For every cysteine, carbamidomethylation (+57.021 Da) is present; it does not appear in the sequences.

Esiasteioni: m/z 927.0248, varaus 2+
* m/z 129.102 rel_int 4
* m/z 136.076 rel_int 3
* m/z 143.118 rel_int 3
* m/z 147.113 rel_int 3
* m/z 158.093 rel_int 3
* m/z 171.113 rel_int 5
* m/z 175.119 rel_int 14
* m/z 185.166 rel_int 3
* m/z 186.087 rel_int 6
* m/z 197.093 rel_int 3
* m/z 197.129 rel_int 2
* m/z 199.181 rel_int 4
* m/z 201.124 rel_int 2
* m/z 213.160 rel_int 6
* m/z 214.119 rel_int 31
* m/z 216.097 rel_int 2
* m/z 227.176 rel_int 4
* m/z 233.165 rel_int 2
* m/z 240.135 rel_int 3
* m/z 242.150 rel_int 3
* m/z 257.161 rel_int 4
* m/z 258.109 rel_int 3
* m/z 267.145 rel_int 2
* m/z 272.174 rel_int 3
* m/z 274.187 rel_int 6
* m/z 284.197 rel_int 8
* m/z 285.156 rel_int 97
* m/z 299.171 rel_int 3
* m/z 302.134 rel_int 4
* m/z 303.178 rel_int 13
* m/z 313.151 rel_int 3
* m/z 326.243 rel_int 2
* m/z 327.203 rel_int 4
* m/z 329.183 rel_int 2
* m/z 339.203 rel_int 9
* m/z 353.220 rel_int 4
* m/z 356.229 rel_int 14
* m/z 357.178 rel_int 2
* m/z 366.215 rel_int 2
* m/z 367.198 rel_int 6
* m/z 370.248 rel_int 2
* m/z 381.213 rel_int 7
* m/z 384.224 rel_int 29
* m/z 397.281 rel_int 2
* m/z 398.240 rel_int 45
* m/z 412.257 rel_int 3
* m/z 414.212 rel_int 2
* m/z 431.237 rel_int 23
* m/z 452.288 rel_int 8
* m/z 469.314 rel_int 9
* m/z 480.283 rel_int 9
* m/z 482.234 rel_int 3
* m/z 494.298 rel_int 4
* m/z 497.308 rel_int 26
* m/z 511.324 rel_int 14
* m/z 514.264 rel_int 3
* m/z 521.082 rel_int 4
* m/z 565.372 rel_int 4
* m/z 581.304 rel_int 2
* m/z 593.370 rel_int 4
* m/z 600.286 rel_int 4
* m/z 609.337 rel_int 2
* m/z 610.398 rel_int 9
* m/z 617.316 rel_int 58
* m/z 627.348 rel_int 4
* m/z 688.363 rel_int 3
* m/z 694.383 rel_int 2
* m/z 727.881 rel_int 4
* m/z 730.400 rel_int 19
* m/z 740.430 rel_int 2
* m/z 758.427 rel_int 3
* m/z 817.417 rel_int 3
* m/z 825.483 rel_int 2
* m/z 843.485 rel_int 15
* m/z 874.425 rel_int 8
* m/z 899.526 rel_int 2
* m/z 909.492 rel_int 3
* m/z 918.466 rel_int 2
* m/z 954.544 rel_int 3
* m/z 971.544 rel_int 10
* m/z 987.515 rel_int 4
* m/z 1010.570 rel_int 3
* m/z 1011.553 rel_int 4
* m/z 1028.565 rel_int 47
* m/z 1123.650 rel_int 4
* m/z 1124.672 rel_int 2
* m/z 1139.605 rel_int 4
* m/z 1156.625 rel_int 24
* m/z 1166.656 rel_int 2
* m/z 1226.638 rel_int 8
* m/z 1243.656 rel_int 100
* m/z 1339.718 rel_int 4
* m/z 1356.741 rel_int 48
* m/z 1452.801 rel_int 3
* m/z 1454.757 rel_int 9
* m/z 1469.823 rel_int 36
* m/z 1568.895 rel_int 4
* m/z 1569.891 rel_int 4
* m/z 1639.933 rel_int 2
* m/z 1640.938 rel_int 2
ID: VNAVLISQGQLIWQQR (confident)
Precursor error: +1.7 ppm; Bond coverage: 14 of 15; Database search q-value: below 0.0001; Taxon: Photorhabdus laumondii; Order taken from the database: V1-N2
Annotated peaks: 175.119 [y1], 303.178 [y2], 431.237 [y3], 617.316 [y4], 730.400 [y5], 843.485 [y6], 971.544 [y7], 1028.565 [y8], 1156.625 [y9], 1243.656 [y10], 1356.741 [y11], 1469.823 [y12], 1568.895 [y13], 1639.933 [y14], 214.119 [b2], 285.156 [b3], 384.224 [b4], 497.308 [b5], 610.398 [b6], 825.483 [b8], 1010.570 [b10], 1123.650 [b11], 158.093 [y1-NH3], 414.212 [y3-NH3], 600.286 [y4-NH3], 1139.605 [y9-NH3], 1226.638 [y10-NH3], 1339.718 [y11-NH3], 1452.801 [y12-NH3], 197.093 [b2-NH3], 267.145 [b3-H2O], 366.215 [b4-H2O], 367.198 [b4-NH3], 480.283 [b5-NH3], 593.370 [b6-NH3], 257.161 [a3], 356.229 [a4], 469.314 [a5], 143.118 [int. AV-CO], 171.113 [int. AV], 185.166 [int. VL-CO], 186.087 [int. NA], 199.181 [int. LI-CO], 201.124 [int. IS], 213.160 [int. VL], 216.097 [int. SQ], 227.176 [int. LI], 242.150 [int. QL], 284.197 [int. AVL], 299.171 [int. GQL], 326.243 [int. VLI], 329.183 [int. ISQ], 397.281 [int. AVLI], 398.240 [int. NAVL], 412.257 [int. GQLI], 1124.672 [b11 M+1], 1569.891 [y13 M+1], 1640.938 [y14 M+1]

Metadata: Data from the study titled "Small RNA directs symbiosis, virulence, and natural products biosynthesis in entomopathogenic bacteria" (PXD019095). Organism(s): Photorhabdus laumondii. The protein sample was treated with trypsin for digestion. Acquired on Q Exactive.